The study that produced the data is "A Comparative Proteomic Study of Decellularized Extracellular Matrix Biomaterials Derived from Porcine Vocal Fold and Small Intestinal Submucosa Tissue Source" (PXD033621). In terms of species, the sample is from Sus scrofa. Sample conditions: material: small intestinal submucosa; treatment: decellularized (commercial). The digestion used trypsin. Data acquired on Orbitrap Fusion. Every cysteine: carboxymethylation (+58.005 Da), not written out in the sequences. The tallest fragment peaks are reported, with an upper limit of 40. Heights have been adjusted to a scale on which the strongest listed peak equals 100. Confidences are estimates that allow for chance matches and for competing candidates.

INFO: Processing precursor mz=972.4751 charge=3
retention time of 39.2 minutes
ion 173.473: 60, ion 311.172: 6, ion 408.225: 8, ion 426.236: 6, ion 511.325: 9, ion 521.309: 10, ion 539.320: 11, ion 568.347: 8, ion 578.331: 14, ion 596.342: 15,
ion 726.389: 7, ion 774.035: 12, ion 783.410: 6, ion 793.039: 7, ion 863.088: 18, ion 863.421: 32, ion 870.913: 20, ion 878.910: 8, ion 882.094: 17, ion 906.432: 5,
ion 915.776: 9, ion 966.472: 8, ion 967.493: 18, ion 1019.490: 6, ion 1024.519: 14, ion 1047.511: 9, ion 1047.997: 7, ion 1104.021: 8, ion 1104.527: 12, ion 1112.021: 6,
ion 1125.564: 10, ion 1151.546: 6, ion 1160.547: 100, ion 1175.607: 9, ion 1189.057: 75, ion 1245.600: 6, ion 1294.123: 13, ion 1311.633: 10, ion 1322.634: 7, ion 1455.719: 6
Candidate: not identified